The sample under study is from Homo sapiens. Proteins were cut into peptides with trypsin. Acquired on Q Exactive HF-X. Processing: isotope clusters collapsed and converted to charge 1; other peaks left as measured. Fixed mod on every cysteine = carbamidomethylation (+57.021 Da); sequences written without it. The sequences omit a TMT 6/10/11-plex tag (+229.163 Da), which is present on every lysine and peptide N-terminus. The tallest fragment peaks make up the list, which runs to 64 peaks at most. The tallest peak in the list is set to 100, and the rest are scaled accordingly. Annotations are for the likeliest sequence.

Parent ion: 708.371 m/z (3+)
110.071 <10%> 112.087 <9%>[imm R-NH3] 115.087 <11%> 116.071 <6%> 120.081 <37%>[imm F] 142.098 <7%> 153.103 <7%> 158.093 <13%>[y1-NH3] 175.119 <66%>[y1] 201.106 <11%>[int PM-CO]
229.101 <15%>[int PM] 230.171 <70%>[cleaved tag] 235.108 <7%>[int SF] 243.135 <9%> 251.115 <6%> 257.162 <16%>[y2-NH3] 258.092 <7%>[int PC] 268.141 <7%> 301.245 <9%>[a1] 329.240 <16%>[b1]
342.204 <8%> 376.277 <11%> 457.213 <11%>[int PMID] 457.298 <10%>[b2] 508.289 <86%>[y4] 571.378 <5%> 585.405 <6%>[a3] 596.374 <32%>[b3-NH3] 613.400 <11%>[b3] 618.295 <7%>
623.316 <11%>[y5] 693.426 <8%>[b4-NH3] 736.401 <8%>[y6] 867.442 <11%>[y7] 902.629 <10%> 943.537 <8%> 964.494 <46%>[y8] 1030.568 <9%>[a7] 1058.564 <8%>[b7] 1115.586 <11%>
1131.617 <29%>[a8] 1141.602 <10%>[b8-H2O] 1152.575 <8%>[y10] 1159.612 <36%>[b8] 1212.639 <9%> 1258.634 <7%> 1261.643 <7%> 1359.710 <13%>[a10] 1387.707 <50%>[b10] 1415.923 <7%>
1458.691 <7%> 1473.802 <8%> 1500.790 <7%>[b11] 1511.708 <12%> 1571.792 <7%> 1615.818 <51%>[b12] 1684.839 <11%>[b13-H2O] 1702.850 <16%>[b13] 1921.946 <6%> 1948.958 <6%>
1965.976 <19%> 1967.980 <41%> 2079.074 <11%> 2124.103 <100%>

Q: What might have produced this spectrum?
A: VQRPCTSTPMIDSFVR (prob. 99%)